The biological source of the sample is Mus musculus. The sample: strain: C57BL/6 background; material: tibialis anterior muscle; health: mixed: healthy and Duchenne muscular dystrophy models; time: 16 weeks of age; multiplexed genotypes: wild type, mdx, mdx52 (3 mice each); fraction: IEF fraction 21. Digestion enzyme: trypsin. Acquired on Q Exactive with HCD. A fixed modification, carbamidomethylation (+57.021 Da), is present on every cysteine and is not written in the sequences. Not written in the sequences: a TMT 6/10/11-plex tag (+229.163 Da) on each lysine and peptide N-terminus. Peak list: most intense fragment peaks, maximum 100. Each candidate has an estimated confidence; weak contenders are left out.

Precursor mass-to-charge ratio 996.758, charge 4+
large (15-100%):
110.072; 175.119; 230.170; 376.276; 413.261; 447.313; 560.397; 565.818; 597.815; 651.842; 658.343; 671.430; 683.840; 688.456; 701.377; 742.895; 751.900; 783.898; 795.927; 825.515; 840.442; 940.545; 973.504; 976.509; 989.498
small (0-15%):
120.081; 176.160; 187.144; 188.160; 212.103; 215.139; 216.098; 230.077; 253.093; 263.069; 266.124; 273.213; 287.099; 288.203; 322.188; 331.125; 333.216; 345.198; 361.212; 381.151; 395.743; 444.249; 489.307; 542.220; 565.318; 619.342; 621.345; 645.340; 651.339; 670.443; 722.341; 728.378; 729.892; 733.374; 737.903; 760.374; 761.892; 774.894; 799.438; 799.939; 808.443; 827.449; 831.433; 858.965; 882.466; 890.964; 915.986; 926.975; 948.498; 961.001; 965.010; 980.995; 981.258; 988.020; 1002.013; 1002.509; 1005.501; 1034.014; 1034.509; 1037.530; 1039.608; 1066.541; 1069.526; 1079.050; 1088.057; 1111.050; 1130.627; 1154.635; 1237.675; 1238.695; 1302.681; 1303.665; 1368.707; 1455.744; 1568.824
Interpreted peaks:
| m/z | ion |
|---|---|
| 376.276 | y(1)+ |
| 447.313 | y(2)+ |
| 560.397 | y(3)+ |
| 688.456 | y(4)+ |
| 825.515 | y(5)+ |
| 413.261 | y(5)++ |
| 940.545 | y(6)+ |
| 1039.608 | y(7)+ |
| 1154.635 | y(8)+ |
| 651.339 | y(9)++ |
| 760.374 | y(11)++ |
| 988.020 | y(16)++ |
| 361.212 | b(1)+ |
| 722.341 | b(4)+ |
| 597.815 | b(6)++ |
| 683.840 | b(8)++ |
| 733.374 | b(9)++ |
| 783.898 | b(10)++ |
| 840.442 | b(11)++ |
| 890.964 | b(12)++ |
| 1005.501 | b(14)++ |
| 1034.014 | b(15)++ |
| 1069.526 | b(16)++ |
| 670.443 | y(4)-H2O+ |
| 671.430 | y(4)-NH3+ |
| 1237.675 | y(9)-CH4SO+ |
| 619.342 | y(9)-CH4SO++ |
| 1368.707 | y(10)-CH4SO+ |
| 1455.744 | y(11)-CH4SO+ |
| 728.378 | y(11)-CH4SO++ |
| 1568.824 | y(12)-CH4SO+ |
| 444.249 | b(2)-CH4SO+ |
| 658.343 | b(4)-CH4SO+ |
| 1130.627 | b(6)-CH4SO+ |
| 1302.681 | b(8)-CH4SO+ |
| 774.894 | b(10)-H2O++ |
| 831.433 | b(11)-H2O++ |
| 1111.050 | b(17)-H2O++ |
| 333.216 | a(1)+ |
| 187.144 | int. TI-CO |
| 215.139 | int. TI |
| 216.098 | int. TN |
| 230.077 | int. ND |
| 253.093 | int. DH |
| 263.069 | int. M[Oxidation]D |
| 266.124 | int. HQ |
| 287.099 | int. NDG |
| 331.125 | int. TND |
| 381.151 | int. DHQ |
| 645.340 | int. DKDG |
| 110.072 | imm(H) |
| 230.170 | whole tag |
| 1034.509 | b(15)++ isotope |
Possible identities:
- MM[Oxidation]VDKDGDVTITNDGATILSMM[Oxidation]DVDHQIAK | 0.75
- MM[Oxidation]VDKDGDVTITNDGATILSM[Oxidation]MDVDHQIAK | 0.10
- M[Oxidation]MVDKDGDVTITNDGATILSMM[Oxidation]DVDHQIAK | 0.10
The fragments leave the site open.
From protein: T-complex protein 1 subunit epsilon (Cct5, P80316)
Location: 60-89
Precursor neutral mass: 3983.003 Da